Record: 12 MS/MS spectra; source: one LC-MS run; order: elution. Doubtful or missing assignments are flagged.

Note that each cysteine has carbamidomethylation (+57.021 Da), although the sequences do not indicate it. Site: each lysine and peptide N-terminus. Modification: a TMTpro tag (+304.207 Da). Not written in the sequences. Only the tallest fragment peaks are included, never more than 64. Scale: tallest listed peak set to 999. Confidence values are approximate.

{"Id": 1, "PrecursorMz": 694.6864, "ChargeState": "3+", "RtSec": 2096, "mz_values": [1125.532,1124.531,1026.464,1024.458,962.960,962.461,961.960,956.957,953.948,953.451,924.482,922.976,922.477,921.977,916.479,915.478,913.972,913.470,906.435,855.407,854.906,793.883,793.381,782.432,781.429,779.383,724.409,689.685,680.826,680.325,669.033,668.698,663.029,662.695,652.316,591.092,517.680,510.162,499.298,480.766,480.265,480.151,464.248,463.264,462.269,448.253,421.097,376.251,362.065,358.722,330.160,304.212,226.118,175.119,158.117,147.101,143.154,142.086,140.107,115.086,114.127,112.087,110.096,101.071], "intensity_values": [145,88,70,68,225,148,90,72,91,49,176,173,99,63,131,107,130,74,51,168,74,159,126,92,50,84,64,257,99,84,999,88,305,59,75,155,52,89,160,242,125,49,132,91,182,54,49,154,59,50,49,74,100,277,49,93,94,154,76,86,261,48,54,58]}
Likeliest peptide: APSRQDVY[Phospho]GPQPQVR (0.90)
Modifications: phosphorylation on Y8; Backbone bonds with an ion: 8 of 14; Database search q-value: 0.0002; Measured neutral mass: 2081.037 Da
Peak assignments:
m/z 175.119: y1
m/z 499.298: y4
m/z 376.251: b1
m/z 480.265: b6^2+
m/z 1024.458: y8
m/z 724.409: y6
m/z 101.071: imm Q
m/z 358.722: b4^2+
m/z 781.429: y7
m/z 112.087: imm R-17

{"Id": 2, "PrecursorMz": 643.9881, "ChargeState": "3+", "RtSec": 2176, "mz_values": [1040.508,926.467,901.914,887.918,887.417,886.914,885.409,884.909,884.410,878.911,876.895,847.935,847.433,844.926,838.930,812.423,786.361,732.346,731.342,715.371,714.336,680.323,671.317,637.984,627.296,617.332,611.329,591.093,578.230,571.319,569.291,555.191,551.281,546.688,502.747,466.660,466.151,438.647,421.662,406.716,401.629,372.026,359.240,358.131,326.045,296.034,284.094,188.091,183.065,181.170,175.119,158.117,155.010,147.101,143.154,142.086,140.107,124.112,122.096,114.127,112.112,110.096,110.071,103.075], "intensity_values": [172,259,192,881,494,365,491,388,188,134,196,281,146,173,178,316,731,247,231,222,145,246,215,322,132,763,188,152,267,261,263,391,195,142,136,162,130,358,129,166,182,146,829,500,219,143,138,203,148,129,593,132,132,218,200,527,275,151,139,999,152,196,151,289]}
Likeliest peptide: Y[Phospho]RSVNGGPGSPDLAR (0.98)
Modifications: phosphorylation on Y1; Backbone bonds with an ion: 7 of 14; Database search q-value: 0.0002; Measured neutral mass: 1928.942 Da
Peak assignments:
m/z 359.240: y3
m/z 786.361: b12^2+
m/z 175.119: y1
m/z 637.984: parent-18^3+
m/z 812.423: y8
m/z 571.319: y5
m/z 926.467: y10
m/z 680.323: b10^2+
m/z 715.371: y7
m/z 671.317: b10-18^2+
m/z 611.329: parent-98^3+
m/z 1040.508: y11
m/z 406.716: y8^2+
m/z 502.747: b5^2+

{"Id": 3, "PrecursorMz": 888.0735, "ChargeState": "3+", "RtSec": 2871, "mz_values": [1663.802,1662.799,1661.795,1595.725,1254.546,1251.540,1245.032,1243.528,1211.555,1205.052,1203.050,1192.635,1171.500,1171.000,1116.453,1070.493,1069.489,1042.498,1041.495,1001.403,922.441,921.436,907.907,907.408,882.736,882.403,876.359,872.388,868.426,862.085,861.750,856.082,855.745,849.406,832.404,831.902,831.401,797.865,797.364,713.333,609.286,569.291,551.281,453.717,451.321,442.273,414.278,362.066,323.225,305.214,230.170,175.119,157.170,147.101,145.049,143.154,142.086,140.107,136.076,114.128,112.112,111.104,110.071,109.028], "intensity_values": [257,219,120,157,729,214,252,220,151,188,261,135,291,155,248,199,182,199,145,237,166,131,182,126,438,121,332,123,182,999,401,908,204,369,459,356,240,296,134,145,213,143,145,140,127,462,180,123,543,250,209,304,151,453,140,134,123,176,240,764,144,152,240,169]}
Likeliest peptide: SNHY[Phospho]DPEEDEEYYRK (0.60)
Measured neutral mass: 2661.199 Da
Peak assignments:
m/z 832.404: y10^2+ 2nd isotope
m/z 831.902: y10^2+ isotope
m/z 1663.802: y10 2nd isotope
m/z 305.214: tag ion
m/z 110.071: imm H
m/z 136.076: imm Y
m/z 831.401: y10^2+
m/z 1001.403: b5
m/z 1662.799: y10 isotope
m/z 451.321: y1
m/z 882.403: parent-17^3+
m/z 1661.795: y10

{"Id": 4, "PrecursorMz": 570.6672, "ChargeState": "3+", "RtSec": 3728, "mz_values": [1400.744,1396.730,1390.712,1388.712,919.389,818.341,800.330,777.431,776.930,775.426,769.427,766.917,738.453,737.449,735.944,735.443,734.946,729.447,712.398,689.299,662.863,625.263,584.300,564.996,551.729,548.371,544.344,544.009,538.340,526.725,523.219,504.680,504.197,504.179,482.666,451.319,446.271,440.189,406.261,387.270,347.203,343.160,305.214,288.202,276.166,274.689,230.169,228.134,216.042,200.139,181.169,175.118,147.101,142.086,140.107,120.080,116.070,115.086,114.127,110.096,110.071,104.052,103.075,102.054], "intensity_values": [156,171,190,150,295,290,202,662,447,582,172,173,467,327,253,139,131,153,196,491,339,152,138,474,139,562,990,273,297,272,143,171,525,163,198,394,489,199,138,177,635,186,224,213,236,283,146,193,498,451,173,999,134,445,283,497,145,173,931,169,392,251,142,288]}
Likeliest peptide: TIY[Phospho]KEVIR (0.90)
Modifications: phosphorylation on Y3; Backbone bonds with an ion: 4 of 7; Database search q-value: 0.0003; Measured neutral mass: 1708.980 Da
Peak assignments:
m/z 175.118: y1
m/z 216.042: imm Y(ph)
m/z 564.996: parent-17^3+
m/z 102.054: imm E
m/z 305.214: tag ion
m/z 288.202: y2
m/z 387.270: y3
m/z 406.261: b1

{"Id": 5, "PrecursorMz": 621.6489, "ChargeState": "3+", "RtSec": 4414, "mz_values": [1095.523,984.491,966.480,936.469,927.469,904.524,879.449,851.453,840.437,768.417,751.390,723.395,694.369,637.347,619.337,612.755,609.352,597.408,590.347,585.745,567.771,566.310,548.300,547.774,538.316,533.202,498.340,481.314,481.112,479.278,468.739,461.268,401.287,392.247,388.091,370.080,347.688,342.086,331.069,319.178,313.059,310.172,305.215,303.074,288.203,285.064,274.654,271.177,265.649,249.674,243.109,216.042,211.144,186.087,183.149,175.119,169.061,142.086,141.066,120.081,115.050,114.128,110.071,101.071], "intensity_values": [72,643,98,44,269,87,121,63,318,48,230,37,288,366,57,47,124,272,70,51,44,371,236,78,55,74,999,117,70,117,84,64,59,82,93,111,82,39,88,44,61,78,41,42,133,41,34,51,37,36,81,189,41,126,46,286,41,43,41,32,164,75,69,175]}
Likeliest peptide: SSSAGGQGSY[Phospho]VPLLR (0.99)
Modifications: phosphorylation on Y10; Backbone bonds with an ion: 14 of 14; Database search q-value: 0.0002; Measured neutral mass: 1861.925 Da
Peak assignments:
m/z 498.340: y4
m/z 984.491: y8
m/z 566.310: b3
m/z 637.347: b4
m/z 840.437: y6
m/z 694.369: b5
m/z 175.119: y1
m/z 597.408: y5
m/z 927.469: y7
m/z 548.300: b3-18
m/z 751.390: b6
m/z 216.042: imm Y(ph)
m/z 101.071: imm Q
m/z 115.050: int(GG)
m/z 288.203: y2
m/z 186.087: int(GQ)
m/z 609.352: a4
m/z 879.449: b7
m/z 481.314: y4-17
m/z 479.278: b2
m/z 370.080: int(GSY[Phospho]-18)
m/z 966.480: y8-18
m/z 388.091: int(GSY[Phospho])
m/z 331.069: int(SY[Phospho])
m/z 392.247: b1
m/z 243.109: int(GGQ)
m/z 547.774: y9-18^2+
m/z 1095.523: y9-17
m/z 461.268: b2-18
m/z 851.453: a7
m/z 313.059: int(SY[Phospho]-18)
m/z 401.287: y3
m/z 619.337: b4-18
m/z 538.316: a3
m/z 271.177: y2-17
m/z 183.149: int(PL-28)
m/z 936.469: b8
m/z 303.074: int(SY[Phospho]-28)
m/z 211.144: int(PL)
m/z 305.215: tag ion
m/z 723.395: a6
m/z 249.674: y4^2+

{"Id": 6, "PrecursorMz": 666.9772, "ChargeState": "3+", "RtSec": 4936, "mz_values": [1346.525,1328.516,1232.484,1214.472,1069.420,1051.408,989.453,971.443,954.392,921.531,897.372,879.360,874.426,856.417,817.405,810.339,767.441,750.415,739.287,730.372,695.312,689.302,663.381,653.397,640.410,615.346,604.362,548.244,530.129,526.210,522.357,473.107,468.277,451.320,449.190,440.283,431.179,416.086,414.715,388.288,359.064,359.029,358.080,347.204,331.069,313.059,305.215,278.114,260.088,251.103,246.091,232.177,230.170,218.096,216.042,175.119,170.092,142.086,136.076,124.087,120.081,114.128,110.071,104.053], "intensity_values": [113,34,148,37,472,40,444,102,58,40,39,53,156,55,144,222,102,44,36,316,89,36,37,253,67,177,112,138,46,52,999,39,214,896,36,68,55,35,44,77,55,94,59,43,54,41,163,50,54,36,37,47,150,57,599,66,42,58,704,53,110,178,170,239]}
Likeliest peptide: Y[Phospho]FDSGDYNMAK (0.90); alternatively YFDSGDY[Phospho]NMAK (0.05)
These differ only in where the modification sits.
Modifications: phosphorylation on Y1; Backbone bonds with an ion: 10 of 10; Measured neutral mass: 1997.910 Da
Peak assignments for the first candidate:
m/z 522.357: y2
m/z 451.320: y1
m/z 136.076: imm Y
m/z 216.042: imm Y(ph)
m/z 1069.420: b6
m/z 653.397: y3
m/z 104.053: imm M
m/z 810.339: b3
m/z 305.215: tag ion
m/z 1232.484: b7
m/z 548.244: b1
m/z 1346.525: b8
m/z 120.081: imm F
m/z 767.441: y4
m/z 695.312: b2
m/z 954.392: b5
m/z 218.096: int(NM-28)
m/z 260.088: int(DSG)
m/z 879.360: b4-18
m/z 278.114: int(YN)
m/z 750.415: y4-17
m/z 1051.408: b6-18
m/z 897.372: b4
m/z 1214.472: b7-18
m/z 246.091: int(NM)
m/z 1328.516: b8-18

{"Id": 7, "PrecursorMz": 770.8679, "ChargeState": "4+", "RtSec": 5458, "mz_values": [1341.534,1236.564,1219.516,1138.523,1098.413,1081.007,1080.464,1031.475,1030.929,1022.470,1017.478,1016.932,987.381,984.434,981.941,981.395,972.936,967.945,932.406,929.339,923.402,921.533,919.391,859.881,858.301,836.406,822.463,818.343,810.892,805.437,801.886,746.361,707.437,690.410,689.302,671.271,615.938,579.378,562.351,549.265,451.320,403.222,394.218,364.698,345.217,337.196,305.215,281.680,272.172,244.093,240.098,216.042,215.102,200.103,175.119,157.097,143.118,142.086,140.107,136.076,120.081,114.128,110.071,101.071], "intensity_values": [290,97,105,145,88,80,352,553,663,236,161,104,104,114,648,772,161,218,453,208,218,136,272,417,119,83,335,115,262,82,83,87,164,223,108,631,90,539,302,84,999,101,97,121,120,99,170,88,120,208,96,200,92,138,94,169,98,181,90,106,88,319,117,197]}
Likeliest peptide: SS[Phospho]GSGSSVADERVDY[Phospho]VVVDQQK (0.25); alternatively S[Phospho]SGSGSSVADERVDY[Phospho]VVVDQQK (0.25); alternatively SSGS[Phospho]GSSVADERVDY[Phospho]VVVDQQK (0.20); alternatively SSGSGS[Phospho]SVADERVDY[Phospho]VVVDQQK (0.15)
These differ only in where the modification sits.
Measured neutral mass: 3079.442 Da
Peak assignments for the first candidate:
m/z 451.320: y1
m/z 981.395: b15^2+
m/z 1030.929: b16^2+
m/z 981.941: b16-98^2+
m/z 1031.475: b17-98^2+
m/z 579.378: y2
m/z 932.406: b15-98^2+
m/z 859.881: b14^2+
m/z 1080.464: b17^2+
m/z 822.463: y4
m/z 562.351: y2-17
m/z 810.892: b14-98^2+
m/z 690.410: y3-17
m/z 244.093: int(DQ)
m/z 216.042: imm Y(ph)
m/z 101.071: imm Q
m/z 305.215: tag ion
m/z 707.437: y3
m/z 1138.523: b19-98^2+
m/z 921.533: y5
m/z 136.076: imm Y
m/z 1219.516: b10
m/z 403.222: y4-17^2+
m/z 215.102: int(VD)
m/z 281.680: y2-17^2+
m/z 836.406: b7-98
m/z 805.437: y4-17
m/z 1081.007: b18-98^2+

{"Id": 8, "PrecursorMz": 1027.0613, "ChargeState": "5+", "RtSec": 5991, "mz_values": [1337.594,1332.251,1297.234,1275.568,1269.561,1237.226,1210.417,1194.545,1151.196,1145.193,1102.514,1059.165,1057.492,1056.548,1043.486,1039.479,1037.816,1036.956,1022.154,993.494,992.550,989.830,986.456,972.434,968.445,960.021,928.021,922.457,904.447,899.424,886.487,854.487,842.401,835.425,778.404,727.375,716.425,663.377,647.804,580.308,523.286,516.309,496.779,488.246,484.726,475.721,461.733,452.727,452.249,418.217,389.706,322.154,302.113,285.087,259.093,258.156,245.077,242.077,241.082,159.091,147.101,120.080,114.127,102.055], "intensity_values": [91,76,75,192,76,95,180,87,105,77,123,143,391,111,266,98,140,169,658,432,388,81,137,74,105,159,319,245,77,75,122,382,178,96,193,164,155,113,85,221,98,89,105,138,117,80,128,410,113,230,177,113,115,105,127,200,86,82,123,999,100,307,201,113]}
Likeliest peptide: M[Oxidation]AGFDGSAWDEEEEEPPDHQY[Phospho]YNDFPGKEPPLGGVVDM[Oxidation]R (0.45); alternatively M[Oxidation]AGFDGSAWDEEEEEPPDHQYY[Phospho]NDFPGKEPPLGGVVDM[Oxidation]R (0.45)
These differ only in where the modification sits.
Measured neutral mass: 5130.270 Da
Peak assignments for the first candidate:
m/z 159.091: imm W
m/z 993.494: b8-64
m/z 1057.492: b8
m/z 992.550: y10-64
m/z 854.487: y14-64^2+
m/z 928.021: y15-64^2+
m/z 120.080: imm F
m/z 1043.486: y24^3+
m/z 922.457: b7-64
m/z 580.308: b3
m/z 258.156: y2-64
m/z 778.404: b5-64
m/z 842.401: b5
m/z 727.375: b4
m/z 960.021: y15^2+
m/z 716.425: int(PGKE)
m/z 986.456: b7
m/z 886.487: y14^2+
m/z 102.055: imm E
m/z 322.154: y2
m/z 663.377: b4-64
m/z 452.249: b1
m/z 1056.548: y10
m/z 968.445: b7-18
m/z 523.286: b2
m/z 1039.479: b8-18
m/z 835.425: b6-64
m/z 516.309: b3-64
m/z 899.424: b6

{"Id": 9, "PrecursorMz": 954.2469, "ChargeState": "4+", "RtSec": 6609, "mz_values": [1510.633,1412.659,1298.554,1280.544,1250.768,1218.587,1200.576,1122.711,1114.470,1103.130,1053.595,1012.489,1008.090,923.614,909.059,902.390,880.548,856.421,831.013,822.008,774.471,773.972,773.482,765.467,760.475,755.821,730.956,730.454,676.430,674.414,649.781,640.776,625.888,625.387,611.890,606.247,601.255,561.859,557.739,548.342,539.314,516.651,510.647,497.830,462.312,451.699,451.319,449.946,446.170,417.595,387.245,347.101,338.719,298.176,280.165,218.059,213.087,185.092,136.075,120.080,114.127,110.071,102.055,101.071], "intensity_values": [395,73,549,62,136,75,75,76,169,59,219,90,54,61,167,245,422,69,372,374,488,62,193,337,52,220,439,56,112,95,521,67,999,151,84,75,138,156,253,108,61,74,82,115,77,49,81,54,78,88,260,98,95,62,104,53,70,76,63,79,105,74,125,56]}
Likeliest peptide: SKVAQQPLSLVGCEVVPDPSPDHLY[Phospho]SFR (0.99)
Modifications: phosphorylation on Y25; Backbone bonds with an ion: 17 of 27; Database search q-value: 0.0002; Measured neutral mass: 3812.958 Da
Peak assignments:
m/z 625.888: b6^2+
m/z 1298.554: y10
m/z 649.781: y10^2+
m/z 774.471: b9^2+
m/z 730.956: b8^2+
m/z 880.548: b11^2+
m/z 1510.633: y12
m/z 822.008: b10-18^2+
m/z 831.013: b10^2+
m/z 765.467: b9-18^2+
m/z 557.739: y8^2+
m/z 902.390: y6
m/z 755.821: y12^2+
m/z 1053.595: b14^2+
m/z 1114.470: y8
m/z 909.059: b12^2+
m/z 561.859: b5^2+
m/z 601.255: y9^2+
m/z 1250.768: b6
m/z 102.055: imm E
m/z 497.830: b4^2+
m/z 280.165: int(PLS-18)
m/z 347.101: int(GCE)
m/z 674.414: b7^2+
m/z 120.080: imm F
m/z 446.170: int(VGCE)
m/z 462.312: b3^2+
m/z 185.092: int(PS)
m/z 1122.711: b5
m/z 110.071: imm H
m/z 213.087: int(PD)
m/z 640.776: y10-18^2+
m/z 136.075: imm Y
m/z 298.176: int(PLS)
m/z 1280.544: y10-18
m/z 923.614: b3
m/z 1103.130: b15^2+
m/z 101.071: imm Q
m/z 218.059: int(GC)
m/z 451.699: y6^2+

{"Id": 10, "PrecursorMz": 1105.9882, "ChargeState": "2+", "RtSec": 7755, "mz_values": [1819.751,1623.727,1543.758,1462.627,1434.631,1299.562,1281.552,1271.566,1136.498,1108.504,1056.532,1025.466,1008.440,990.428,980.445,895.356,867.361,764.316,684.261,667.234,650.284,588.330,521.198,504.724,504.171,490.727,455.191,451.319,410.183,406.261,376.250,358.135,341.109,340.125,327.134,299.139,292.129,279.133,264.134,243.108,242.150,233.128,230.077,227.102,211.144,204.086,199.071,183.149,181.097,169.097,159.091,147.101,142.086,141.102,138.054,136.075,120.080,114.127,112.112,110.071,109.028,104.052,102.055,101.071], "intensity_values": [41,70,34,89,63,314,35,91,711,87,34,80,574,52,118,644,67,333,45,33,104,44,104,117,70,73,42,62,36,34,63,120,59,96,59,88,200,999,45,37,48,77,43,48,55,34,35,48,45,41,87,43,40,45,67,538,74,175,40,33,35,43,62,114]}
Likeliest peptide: TY[Phospho]DMIQYYQNDIPY (0.99)
Modifications: phosphorylation on Y2; Backbone bonds with an ion: 9 of 13; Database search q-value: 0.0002; Measured neutral mass: 2209.962 Da
Peak assignments:
m/z 279.133: y2
m/z 1136.498: b6
m/z 895.356: b4
m/z 1008.440: b5
m/z 136.075: imm Y
m/z 764.316: b3
m/z 1299.562: b7
m/z 292.129: int(QY)
m/z 358.135: int(QND)
m/z 980.445: a5
m/z 101.071: imm Q
m/z 521.198: int(YQND)
m/z 1271.566: a7
m/z 1462.627: b8
m/z 299.139: int(YY-28)
m/z 1108.504: a6
m/z 867.361: a4
m/z 1434.631: a8
m/z 327.134: int(YY)
m/z 211.144: int(IP)
m/z 990.428: b5-18
m/z 242.150: int(IQ)
m/z 183.149: int(IP-28)
m/z 264.134: int(QY-28)
m/z 230.077: int(ND)
m/z 104.052: imm M
m/z 455.191: int(QYY)
m/z 1819.751: b11
m/z 243.108: int(QN)
m/z 1281.552: b7-18
m/z 406.261: b1

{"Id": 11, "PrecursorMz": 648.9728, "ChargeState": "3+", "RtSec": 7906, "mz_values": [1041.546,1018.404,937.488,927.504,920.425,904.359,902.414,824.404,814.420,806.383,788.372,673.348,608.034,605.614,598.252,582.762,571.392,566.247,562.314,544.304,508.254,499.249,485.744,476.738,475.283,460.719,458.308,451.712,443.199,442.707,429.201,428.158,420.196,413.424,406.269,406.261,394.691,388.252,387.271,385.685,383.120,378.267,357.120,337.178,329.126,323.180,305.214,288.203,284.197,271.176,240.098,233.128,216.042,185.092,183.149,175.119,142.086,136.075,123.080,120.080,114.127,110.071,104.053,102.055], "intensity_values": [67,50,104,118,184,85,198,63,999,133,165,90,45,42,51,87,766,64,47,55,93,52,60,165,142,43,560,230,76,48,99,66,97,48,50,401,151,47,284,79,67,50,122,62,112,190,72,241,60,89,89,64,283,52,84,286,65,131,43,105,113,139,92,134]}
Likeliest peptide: TSS[Phospho]EDNLY[Phospho]LAVLR (0.45); alternatively TS[Phospho]SEDNLY[Phospho]LAVLR (0.45); alternatively T[Phospho]SSEDNLY[Phospho]LAVLR (0.05)
These differ only in where the modification sits.
Measured neutral mass: 1943.897 Da
Peak assignments for the first candidate:
m/z 814.420: y6
m/z 571.392: y5
m/z 458.308: y4
m/z 406.261: b1
m/z 175.119: y1
m/z 387.271: y3
m/z 216.042: imm Y(ph)
m/z 288.203: y2
m/z 920.425: b6-98
m/z 475.283: b2-18
m/z 102.055: imm E
m/z 806.383: b5-98
m/z 136.075: imm Y
m/z 357.120: int(LY[Phospho])
m/z 927.504: y7
m/z 329.126: int(LY[Phospho]-28)
m/z 271.176: y2-17
m/z 904.359: b5
m/z 305.214: tag ion
m/z 1041.546: y8
m/z 428.158: int(Y[Phospho]LA)
m/z 284.197: int(LAV)
m/z 378.267: a1
m/z 1018.404: b6
m/z 562.314: b3-98

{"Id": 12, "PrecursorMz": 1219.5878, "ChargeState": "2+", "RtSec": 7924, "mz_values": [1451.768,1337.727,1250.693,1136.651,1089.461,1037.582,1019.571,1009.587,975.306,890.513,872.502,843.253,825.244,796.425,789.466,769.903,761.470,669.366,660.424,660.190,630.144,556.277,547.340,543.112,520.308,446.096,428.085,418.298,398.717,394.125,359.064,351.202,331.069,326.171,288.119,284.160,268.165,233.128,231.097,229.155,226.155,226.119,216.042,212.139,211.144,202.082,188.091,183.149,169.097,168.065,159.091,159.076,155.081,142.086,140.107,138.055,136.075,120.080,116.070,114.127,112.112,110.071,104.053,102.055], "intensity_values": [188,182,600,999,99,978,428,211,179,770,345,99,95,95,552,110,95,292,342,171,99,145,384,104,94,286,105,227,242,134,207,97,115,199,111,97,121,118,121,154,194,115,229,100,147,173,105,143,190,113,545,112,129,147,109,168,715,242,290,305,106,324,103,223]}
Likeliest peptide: LELETFVNSNSDY[Phospho]VDVLP (0.95)
Modifications: phosphorylation on Y13; Backbone bonds with an ion: 12 of 17; Measured neutral mass: 2437.161 Da
Peak assignments:
m/z 1136.651: b7
m/z 1037.582: b6
m/z 890.513: b5
m/z 136.075: imm Y
m/z 1250.693: b8
m/z 789.466: b4
m/z 1019.571: b6-18
m/z 547.340: b2
m/z 872.502: b5-18
m/z 660.424: b3
m/z 116.070: y1
m/z 446.096: int(SDY[Phospho])
m/z 120.080: imm F
m/z 216.042: imm Y(ph)
m/z 418.298: b1
m/z 102.055: imm E
m/z 1009.587: a6
m/z 359.064: int(DY[Phospho])
m/z 1451.768: b10
m/z 1337.727: b9
m/z 202.082: int(NS)
m/z 229.155: y2
m/z 211.144: y2-18
m/z 231.097: int(ET)
m/z 331.069: int(DY[Phospho]-28)
m/z 428.085: int(SDY[Phospho]-18)
m/z 761.470: a4

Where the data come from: The sample derives from Homo sapiens. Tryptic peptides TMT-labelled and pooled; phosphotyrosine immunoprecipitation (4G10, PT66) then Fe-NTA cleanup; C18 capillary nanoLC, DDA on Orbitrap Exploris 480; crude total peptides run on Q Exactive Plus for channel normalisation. Experimental condition: strain: Panc 04.03; material: pancreatic cancer cells. Enzyme: trypsin. MS2 spectra: HCD, acquired on Orbitrap Exploris 480.